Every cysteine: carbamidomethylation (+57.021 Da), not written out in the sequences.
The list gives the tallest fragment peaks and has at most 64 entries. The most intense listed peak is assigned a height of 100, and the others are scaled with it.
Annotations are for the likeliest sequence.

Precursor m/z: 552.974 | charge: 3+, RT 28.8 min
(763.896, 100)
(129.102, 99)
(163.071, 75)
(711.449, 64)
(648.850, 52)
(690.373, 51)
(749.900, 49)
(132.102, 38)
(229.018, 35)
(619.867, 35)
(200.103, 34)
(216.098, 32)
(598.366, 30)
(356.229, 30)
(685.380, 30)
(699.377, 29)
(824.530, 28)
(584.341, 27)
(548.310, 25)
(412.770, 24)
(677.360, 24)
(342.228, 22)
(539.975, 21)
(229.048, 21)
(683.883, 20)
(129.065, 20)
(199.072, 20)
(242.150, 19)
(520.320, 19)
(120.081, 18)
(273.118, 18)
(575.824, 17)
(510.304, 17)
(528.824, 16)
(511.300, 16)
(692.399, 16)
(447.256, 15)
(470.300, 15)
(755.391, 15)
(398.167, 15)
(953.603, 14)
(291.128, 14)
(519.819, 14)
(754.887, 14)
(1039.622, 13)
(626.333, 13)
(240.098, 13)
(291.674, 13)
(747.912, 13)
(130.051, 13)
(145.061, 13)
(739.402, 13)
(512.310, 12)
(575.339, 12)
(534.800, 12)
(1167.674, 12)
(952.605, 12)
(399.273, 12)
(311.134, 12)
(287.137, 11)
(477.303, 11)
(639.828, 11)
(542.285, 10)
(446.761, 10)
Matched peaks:
y2 +SG	163.07
y3 +Q	291.13
b2^2+ +KK	129.10
b4 +AA	399.27
b5 +A	470.30
b6 +Q	598.37
b7 +L	711.45
b7^2+	356.23
b8 +L	824.53
b8^2+	412.77
b9 +Q	952.61
b10 +S	1039.62
b10^2+	520.32
b11 +Q	1167.67
b11^2+	584.34
b12^2+ +A	619.87
b13^2+ +Q	683.88
b14^2+ +Q	747.91
y2-18	145.06
y3-18	273.12
b11-18^2+	575.34
b11-17^2+	575.82
b14-17^2+	739.40
b9 iso1	953.60
ID: KKAAAQLLQSQAQQSG
P(correct): 0.99
Modifications: none
Molecular formula: C69H121N23O24
Monoisotopic mass: 1655.8955 Da
Intensity explained: 41%
Cleavages seen: 12 of 15
From protein: Septin-11 (SEPTIN11, Q9NVA2)
Protein positions: 398-413
Peptide ends: one end was not made by the enzyme

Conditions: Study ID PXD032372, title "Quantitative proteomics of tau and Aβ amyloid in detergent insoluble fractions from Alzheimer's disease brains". The sample was prepared from Homo sapiens. Sample conditions: material: frontal cortex; clinical group: Alzheimer's disease. The peptides result from digestion with Lys-N. How were the spectra acquired? On Orbitrap Eclipse, using HCD.